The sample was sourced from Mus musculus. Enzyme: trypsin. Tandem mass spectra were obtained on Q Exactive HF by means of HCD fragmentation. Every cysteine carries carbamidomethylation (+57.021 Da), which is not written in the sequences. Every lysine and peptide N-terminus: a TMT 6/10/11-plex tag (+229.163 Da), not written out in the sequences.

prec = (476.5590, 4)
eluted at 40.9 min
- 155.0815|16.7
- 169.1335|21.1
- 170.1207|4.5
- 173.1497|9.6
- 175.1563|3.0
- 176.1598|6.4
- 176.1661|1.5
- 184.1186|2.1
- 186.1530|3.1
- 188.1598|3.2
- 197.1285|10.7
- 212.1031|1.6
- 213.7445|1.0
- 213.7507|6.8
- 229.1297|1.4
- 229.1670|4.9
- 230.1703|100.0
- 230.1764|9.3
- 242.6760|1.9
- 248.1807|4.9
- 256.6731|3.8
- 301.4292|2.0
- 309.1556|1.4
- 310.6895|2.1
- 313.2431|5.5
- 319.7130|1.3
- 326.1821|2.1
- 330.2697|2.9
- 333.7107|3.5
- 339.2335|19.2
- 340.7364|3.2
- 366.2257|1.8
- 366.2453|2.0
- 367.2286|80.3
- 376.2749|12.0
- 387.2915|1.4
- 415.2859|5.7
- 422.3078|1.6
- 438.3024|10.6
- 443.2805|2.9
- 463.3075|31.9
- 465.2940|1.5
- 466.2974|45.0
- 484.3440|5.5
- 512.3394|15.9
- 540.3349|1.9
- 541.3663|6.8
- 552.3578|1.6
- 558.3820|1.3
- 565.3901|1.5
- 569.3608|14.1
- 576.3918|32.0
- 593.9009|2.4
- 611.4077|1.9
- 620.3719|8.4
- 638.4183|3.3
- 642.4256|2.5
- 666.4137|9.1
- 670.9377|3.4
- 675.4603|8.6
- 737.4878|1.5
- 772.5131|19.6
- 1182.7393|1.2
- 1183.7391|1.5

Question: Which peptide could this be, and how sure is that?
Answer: {"HVPGPGKPVLSK": 0.99}

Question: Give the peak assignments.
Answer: 155.0815 int. PG; 169.1335 int. VP-CO; 184.1186 b1++; 197.1285 int. VP; 212.1031 int. GPG; 230.1703 intact tag; 309.1556 int. PGPG; 310.6895 b4++; 339.2335 a1; 367.2286 b1; 376.2749 y1; 387.2915 int. GK-CO; 415.2859 int. GK; 438.3024 a2; 443.2805 b9+++; 463.3075 y2; 466.2974 b2; 512.3394 int. PGK; 558.3820 y3-H2O; 565.3901 y6++; 569.3608 int. GPGK; 576.3918 y3; 593.9009 y7++; 611.4077 int. GKPV; 620.3719 b4; 642.4256 y8++; 666.4137 int. PGPGK; 670.9377 y9++; 675.4603 y4; 772.5131 y5